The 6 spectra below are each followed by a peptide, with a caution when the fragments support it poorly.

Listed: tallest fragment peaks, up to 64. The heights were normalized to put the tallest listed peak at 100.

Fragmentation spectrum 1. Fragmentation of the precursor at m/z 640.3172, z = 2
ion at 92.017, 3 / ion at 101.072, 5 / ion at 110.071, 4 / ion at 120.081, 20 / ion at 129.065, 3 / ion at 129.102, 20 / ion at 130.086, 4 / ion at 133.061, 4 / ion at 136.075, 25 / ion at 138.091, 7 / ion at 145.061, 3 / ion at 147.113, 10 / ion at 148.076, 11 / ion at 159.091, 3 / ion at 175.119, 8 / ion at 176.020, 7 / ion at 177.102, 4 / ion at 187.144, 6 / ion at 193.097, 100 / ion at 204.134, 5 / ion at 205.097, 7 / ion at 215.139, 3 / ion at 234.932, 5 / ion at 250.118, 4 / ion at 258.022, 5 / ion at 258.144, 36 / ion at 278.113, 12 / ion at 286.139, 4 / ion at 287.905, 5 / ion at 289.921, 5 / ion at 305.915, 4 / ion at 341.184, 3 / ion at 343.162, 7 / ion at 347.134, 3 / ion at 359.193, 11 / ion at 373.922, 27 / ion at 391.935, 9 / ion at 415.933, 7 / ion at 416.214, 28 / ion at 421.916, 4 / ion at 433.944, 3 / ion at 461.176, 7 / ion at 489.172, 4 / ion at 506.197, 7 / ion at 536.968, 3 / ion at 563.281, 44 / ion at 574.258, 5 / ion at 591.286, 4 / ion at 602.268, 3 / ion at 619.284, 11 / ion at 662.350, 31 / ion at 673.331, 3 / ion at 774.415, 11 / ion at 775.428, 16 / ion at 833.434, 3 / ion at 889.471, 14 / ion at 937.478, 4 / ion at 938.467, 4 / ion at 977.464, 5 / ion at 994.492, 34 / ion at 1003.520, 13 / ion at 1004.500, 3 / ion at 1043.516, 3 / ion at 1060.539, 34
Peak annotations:
136.08 → Imm-Y
145.06 → a1+
175.12 → y1+
258.14 → a2+
278.11 → internal GYG
286.14 → b2+
343.16 → b3+
359.19 → y7++
774.42 → y8+
937.48 → y9+
977.46 → y10-NH3+
994.49 → y10+
Ranked matches:
1) (+57.02)-DIGYGTGAEAIR 0.25
2) D(+57.02)IGYGTGAEAIR 0.15
3) anything else 0.60
Localization is not certain.

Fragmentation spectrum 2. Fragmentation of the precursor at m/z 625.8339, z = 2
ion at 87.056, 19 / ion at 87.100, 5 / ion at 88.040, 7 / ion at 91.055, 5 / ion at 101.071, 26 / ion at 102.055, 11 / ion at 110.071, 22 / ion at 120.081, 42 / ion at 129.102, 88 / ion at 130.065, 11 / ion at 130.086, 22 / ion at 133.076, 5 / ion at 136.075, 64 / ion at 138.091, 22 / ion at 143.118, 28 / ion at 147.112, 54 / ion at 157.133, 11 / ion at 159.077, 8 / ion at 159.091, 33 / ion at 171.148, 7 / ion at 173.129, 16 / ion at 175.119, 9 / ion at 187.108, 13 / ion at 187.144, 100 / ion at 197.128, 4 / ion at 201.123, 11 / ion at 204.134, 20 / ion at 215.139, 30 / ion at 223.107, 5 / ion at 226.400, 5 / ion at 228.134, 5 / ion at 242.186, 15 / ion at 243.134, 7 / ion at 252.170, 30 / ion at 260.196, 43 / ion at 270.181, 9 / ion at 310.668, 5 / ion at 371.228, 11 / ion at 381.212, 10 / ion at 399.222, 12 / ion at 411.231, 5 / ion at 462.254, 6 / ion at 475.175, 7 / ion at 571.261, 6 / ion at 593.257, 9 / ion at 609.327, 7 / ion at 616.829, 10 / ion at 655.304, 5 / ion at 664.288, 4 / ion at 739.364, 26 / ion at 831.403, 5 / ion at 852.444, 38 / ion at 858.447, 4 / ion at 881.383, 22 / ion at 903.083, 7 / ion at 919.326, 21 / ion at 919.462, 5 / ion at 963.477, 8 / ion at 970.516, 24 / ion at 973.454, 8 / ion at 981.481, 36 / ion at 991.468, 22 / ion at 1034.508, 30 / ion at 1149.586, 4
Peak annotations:
87.06 → Imm-N
88.04 → Imm-D
102.06 → Imm-E
129.10 → a1+
130.09 → y1-NH3+
136.08 → Imm-Y
147.11 → y1+
215.14 → internal LE-CO
228.13 → internal IN
242.19 → a2+
243.13 → internal LE
252.17 → b2-H2O+
260.20 → y2+
270.18 → b2+
371.23 → a3+
381.21 → b3-H2O+
399.22 → b3+
462.25 → y4+
609.33 → b5-NH3+
616.83 → prec-H2O++
739.36 → y6+
852.44 → y7+
963.48 → y8-H2O+
973.45 → b8-H2O+
981.48 → y8+
991.47 → b8+
Ranked matches:
1) (+27.99)-KLEINYSDIK 0.60
2) anything else 0.40

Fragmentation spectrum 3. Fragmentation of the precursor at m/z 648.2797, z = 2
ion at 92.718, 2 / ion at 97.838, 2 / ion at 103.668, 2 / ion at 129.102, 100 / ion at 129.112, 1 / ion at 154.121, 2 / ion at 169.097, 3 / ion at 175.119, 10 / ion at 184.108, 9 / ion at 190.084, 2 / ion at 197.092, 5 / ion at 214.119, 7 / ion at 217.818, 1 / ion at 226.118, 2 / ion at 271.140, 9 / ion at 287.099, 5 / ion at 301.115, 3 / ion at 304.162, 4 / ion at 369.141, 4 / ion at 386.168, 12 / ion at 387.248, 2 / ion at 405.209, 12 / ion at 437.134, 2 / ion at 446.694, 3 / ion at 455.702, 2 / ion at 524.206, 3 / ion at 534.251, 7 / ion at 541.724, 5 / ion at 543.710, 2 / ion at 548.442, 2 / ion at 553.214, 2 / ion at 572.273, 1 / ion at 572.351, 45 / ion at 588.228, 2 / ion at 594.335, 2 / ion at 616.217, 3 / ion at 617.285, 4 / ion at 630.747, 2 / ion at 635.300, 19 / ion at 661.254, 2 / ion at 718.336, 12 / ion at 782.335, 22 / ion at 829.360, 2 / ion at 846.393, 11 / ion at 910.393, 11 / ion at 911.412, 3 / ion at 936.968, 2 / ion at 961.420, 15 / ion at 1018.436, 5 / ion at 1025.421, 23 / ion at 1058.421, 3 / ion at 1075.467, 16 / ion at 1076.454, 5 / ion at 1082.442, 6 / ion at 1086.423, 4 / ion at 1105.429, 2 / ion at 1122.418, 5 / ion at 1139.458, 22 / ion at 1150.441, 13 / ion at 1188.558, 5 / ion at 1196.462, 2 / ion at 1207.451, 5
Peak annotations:
129.10 → a1+
175.12 → y1+
271.14 → b2+
304.16 → y2+
369.14 → b3-NH3+
386.17 → b3+
405.21 → y3+
446.69 → y7-H2O++
455.70 → y7++
534.25 → y4+
617.29 → y5-H2O+
635.30 → y5+
661.25 → b5+
718.34 → y6-CH4SO+
782.34 → y6+
846.39 → y7-CH4SO+
910.39 → y7+
961.42 → y8-CH4SO+
1025.42 → y8+
1075.47 → y9-CH4SO+
1139.46 → y9+
Ranked matches:
1) (+57.02)-VNDQM(+15.99)TETER 0.45
2) VND(+57.02)QM(+15.99)TETER 0.30
3) anything else 0.25
Localization is not certain.

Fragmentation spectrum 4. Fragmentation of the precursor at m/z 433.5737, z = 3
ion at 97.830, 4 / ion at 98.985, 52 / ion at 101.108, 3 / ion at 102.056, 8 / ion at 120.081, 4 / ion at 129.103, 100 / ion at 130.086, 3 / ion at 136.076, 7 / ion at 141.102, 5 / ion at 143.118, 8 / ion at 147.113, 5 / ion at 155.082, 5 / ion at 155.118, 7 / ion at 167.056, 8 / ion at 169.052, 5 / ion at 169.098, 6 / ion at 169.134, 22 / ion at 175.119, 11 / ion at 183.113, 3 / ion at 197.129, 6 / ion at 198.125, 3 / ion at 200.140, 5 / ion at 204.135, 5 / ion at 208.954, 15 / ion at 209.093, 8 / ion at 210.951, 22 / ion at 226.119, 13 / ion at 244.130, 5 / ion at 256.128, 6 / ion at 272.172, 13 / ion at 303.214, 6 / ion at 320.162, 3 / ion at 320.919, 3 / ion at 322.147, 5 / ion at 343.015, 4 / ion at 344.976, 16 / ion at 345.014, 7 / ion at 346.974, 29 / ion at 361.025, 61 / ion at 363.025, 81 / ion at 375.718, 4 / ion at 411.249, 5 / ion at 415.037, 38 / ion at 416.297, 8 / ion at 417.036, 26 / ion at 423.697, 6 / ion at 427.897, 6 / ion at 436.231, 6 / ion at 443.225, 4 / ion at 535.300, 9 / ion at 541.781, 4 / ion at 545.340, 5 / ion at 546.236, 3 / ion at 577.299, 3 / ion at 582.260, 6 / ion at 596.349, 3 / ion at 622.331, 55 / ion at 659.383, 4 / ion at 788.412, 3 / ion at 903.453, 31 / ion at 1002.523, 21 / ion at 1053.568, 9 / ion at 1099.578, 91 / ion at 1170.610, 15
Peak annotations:
101.11 → a1+
102.06 → Imm-E
175.12 → y1+
183.11 → b2-NH3+
200.14 → b2+
303.21 → y2+
416.30 → y3+
427.90 → prec-NH3+++
443.23 → y7-H2O++
541.78 → y9-NH3++
545.34 → y4+
577.30 → y10-NH3++
659.38 → y5+
903.45 → y7+
1002.52 → y8+
1099.58 → y9+
1170.61 → y10+
Ranked matches:
1) KAPVS(+27.99)ENELKR 0.90
Intensity explained: 24%; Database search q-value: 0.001; Stretches of unproven order: S5-E6

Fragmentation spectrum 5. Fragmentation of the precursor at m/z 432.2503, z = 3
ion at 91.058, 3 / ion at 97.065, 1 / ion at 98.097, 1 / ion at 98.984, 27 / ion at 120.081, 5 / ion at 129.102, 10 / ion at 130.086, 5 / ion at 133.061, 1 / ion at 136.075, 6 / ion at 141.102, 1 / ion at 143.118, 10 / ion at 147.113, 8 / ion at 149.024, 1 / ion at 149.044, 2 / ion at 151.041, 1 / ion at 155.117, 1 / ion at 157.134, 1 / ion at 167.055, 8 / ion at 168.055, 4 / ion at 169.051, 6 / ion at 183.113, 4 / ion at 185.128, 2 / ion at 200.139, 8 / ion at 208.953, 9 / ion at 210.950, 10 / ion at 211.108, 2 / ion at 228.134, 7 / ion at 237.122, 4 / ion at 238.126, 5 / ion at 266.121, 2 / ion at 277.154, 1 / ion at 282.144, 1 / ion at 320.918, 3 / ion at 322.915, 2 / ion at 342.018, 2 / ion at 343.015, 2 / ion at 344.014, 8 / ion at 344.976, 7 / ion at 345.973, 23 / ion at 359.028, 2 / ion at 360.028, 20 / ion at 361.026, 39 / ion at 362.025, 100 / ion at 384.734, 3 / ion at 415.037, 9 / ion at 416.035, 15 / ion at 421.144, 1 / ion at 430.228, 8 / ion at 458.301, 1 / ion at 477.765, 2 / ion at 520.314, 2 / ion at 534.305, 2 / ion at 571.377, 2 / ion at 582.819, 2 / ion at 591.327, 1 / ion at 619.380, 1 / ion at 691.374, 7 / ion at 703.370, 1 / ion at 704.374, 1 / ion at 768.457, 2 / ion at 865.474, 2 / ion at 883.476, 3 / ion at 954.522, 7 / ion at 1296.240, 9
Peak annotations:
129.10 → y1-H2O+
130.09 → y1-NH3+
147.11 → y1+
200.14 → a2+
211.11 → b2-NH3+
228.13 → b2+
384.73 → y7++
430.23 → y4+
477.77 → y9++
534.31 → y10++
582.82 → y11-NH3++
591.33 → y11++
768.46 → y7+
865.47 → y8-H2O+
883.48 → y8+
954.52 → y9+
Ranked matches:
1) INLAS(+27.99)PLKPGEK 0.40
2) anything else 0.60

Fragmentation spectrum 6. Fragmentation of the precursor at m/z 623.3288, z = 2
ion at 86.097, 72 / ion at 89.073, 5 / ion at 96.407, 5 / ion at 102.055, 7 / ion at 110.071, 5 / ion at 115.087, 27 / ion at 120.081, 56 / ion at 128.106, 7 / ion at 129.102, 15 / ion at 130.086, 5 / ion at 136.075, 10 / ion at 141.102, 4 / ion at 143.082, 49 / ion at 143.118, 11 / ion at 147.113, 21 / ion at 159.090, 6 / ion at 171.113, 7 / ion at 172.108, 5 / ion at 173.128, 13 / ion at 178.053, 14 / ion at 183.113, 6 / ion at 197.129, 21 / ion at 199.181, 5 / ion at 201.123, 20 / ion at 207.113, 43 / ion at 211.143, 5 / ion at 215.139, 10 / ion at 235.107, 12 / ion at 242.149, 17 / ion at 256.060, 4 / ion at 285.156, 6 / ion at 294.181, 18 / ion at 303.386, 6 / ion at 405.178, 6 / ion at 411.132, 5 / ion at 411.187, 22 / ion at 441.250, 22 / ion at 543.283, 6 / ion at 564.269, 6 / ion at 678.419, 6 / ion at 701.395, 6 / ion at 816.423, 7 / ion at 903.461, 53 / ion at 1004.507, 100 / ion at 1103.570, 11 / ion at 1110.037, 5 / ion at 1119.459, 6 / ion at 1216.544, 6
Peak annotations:
86.10 → Imm-L/I
115.09 → a2+
120.08 → Imm-F
129.10 → y1-H2O+
130.09 → y1-NH3+
143.08 → b2+
143.12 → internal AV-CO
147.11 → y1+
171.11 → internal AV
173.13 → internal VT-CO
183.11 → internal VT-H2O
201.12 → internal VT
242.15 → b3+
294.18 → y2+
441.25 → y3+
543.28 → y9-H2O++
701.40 → y5+
816.42 → y6+
903.46 → y7+
1004.51 → y8+
1103.57 → y9+
Ranked matches:
1) AAVTSS(+27.99)FLFFK 0.80
2) AAVTS(+27.99)SFLFFK 0.05
Localization is not certain.

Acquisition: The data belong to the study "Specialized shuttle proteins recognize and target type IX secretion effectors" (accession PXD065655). The biological material was derived from Flavobacterium johnsoniae. Protease used: trypsin. Spectra from Q Exactive Plus. Multiply charged fragments may be listed at their singly charged m/z, since the data were charge-deconvoluted.